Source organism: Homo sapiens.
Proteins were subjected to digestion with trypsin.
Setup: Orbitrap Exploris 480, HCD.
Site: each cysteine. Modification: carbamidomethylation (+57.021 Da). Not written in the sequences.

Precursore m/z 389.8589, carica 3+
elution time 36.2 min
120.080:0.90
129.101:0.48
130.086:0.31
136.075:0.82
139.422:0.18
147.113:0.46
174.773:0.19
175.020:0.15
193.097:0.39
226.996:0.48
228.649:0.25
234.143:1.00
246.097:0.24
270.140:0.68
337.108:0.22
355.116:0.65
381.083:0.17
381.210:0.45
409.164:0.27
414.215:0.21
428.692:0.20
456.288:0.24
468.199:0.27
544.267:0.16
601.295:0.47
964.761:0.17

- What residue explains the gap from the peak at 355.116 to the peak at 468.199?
  The interval measures 113.083 and matches leucine or isoleucine (L/I), residue mass 113.084.

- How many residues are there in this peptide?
  10 amino acid residues.

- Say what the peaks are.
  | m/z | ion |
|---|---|
| 147.11 | y(1) +K |
| 234.14 | y(2) +S |
| 381.21 | y(3) +F |
| 544.27 | y(4) +Y |
| 601.30 | y(5) +G |
| 355.12 | b(3) +GCH |
| 468.20 | b(4) +L |
| 129.10 | y(1)-H2O |
| 130.09 | y(1)-NH3 |
| 337.11 | b(3)-H2O |
| 120.08 | imm F |
| 136.08 | imm Y |

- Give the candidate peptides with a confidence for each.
  GCHLVGYFSK
Certainty: 99%
Close rivals: n/a

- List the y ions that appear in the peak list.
  y1, y2, y3, y4 and y5.